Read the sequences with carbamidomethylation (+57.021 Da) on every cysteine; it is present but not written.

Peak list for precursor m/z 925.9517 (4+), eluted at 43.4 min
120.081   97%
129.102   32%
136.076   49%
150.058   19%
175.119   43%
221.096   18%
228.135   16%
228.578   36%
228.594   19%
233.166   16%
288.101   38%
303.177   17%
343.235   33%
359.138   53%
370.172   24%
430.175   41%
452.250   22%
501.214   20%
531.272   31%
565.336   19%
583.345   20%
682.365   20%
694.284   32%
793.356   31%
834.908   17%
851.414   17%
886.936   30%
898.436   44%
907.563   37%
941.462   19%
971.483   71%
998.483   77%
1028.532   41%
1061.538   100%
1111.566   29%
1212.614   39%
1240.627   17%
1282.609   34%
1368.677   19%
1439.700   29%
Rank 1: ACSDFLVQQLDPSNAIGIANFAEQIGCVELHQR
Match confidence: 90%
Precursor mass error: +0.1 ppm
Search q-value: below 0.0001
Observed mass: 3699.778 Da
Order not fixed by the main ion series: A1-L6, Q8-D11, P12-I16, G17-F21, E23-Q24, C27-V28, E29-H31
Assigned peaks: 175.119: y1, 303.177: y2, 682.365: y5, 941.462: y7, 998.483: y8, 1111.566: y9, 1368.677: y11, 1439.700: y12, 971.483: y17²⁺, 1212.614: y22²⁺, 694.284: b6, 793.356: b7, 370.172: int PSNA, 120.081: imm F

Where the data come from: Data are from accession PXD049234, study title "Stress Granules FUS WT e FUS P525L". Taxon: Homo sapiens. The sample: material: stress granule immunoprecipitate; genotype: FUS P525L; treatment: anti-GFP pull-down (GFP-G3BP1); stress: sodium arsenite 0.5 mM. The sample was digested using trypsin. Fragment spectra were generated by HCD and measured on Orbitrap Exploris 480.